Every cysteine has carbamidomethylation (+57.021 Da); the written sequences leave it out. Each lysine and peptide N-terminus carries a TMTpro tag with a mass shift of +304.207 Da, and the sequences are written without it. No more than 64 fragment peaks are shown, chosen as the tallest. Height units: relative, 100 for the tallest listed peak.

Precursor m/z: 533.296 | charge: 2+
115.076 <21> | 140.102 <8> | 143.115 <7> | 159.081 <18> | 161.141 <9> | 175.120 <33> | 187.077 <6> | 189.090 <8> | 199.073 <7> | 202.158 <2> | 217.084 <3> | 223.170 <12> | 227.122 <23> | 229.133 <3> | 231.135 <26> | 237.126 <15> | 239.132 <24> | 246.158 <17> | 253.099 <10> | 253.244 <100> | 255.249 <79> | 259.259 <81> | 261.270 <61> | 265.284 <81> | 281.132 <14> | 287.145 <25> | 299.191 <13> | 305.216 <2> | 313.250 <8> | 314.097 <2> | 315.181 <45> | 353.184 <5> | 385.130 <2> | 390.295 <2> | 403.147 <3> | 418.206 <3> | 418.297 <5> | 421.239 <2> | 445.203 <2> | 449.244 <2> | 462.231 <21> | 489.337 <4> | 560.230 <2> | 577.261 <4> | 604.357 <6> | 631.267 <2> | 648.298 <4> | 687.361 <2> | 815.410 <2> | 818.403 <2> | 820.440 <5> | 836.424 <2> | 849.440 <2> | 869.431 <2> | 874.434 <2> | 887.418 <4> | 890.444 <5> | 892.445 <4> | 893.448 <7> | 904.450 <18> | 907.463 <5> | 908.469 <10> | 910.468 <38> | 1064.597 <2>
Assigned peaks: {"y1 +R": 175.120, "y2 +A": 246.158, "y4 +TD": 462.231, "y5 +D": 577.261, "y6 +A": 648.298, "b1 +L": 418.297, "b2 +A": 489.337, "b3 +D": 604.357, "b5 +TD": 820.440, "y2-NH3": 229.133, "y4-NH3": 445.203, "y5-NH3": 560.230, "y6-NH3": 631.267, "tag ion": 305.216}
Interpretation: LADTDAR
Reliability: 50%
Observed mass: 1064.577 Da

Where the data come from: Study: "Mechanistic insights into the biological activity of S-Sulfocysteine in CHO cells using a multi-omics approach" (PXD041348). Sampled organism(s): Cricetulus griseus. Experimental condition: run type: fraction series; strain: CHO-K1 GS; material: cells; extract: tryptic peptides, high pH reversed-phase fraction; fraction: fraction 1. Protein cleavage by trypsin. The experiment used timsTOF Pro as its mass spectrometer.